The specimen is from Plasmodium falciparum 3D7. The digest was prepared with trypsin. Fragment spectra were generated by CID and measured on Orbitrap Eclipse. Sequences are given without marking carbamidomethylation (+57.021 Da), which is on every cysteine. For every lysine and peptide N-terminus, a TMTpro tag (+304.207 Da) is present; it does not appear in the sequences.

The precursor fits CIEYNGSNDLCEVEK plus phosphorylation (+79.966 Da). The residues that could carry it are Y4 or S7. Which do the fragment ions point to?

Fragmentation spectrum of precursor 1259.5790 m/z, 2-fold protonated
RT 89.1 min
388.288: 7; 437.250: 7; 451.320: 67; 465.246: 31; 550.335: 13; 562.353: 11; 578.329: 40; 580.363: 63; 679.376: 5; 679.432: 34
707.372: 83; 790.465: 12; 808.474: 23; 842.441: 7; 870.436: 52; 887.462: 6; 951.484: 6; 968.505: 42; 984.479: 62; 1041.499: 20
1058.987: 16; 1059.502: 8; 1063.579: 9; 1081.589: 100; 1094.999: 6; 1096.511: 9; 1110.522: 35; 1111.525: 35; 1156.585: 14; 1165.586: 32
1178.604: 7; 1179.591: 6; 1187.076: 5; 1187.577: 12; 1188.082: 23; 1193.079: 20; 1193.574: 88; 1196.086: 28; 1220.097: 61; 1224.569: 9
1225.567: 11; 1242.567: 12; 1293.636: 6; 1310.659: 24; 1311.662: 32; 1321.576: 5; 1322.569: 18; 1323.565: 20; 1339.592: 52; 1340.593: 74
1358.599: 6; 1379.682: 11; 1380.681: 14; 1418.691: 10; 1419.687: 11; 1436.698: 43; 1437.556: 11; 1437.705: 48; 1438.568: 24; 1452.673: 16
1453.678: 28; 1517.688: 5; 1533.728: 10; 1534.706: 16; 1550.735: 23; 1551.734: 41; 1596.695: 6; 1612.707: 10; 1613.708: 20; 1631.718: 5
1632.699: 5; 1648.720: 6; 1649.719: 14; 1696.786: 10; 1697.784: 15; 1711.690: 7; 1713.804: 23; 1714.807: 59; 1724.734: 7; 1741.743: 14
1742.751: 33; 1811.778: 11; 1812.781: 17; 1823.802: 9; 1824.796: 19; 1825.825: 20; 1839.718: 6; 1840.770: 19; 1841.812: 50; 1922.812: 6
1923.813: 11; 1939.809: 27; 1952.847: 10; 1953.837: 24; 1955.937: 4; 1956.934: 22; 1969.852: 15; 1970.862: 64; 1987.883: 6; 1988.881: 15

Supporting ion data: b4 at 870.436, b5 at 984.479 and b6 at 1041.499. Fit: S7, not Y4. Modification site S7, peptide CIEYNGS[Phospho]NDLCEVEK.

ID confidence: 99%
Annotated peaks:
1081.59: y6
707.37: b3
1340.59: b9-H3PO4 isotope
451.32: y1
580.36: y2
984.48: b5
1339.59: b9-H3PO4
870.44: b4
1437.71: y10-H3PO4 isotope
1436.70: y10-H3PO4
968.51: y5
1551.73: y11-H3PO4 isotope
578.33: b2
1111.53: b7-H3PO4 isotope
1110.52: b7-H3PO4
679.43: y3
1311.66: y8 isotope
465.25: b1
1453.68: b10-H3PO4 isotope
1310.66: y8
1550.74: y11-H3PO4
808.47: y4
1713.80: y12-H3PO4
1041.50: b6
1812.78: y12 isotope
1452.67: b10-H3PO4
1969.85: b14-H3PO4
1380.68: y9-H3PO4 isotope
1741.74: b12-H3PO4
550.34: a2
790.47: y4-H2O
1923.81: y13-NH3
1811.78: y12
1437.56: b9
1379.68: y9-H3PO4
562.35: y2-H2O
1225.57: b8-H3PO4 isotope
1612.71: b11-H3PO4
1063.58: y6-H2O
1224.57: b8-H3PO4
437.25: a1
842.44: a4
1178.60: y7-H2O
1293.64: y8-NH3
951.48: y5-NH3
1922.81: y13-H2O
1179.59: y7-NH3
1648.72: y11
1839.72: b12
679.38: a3
1955.94: y14-H3PO4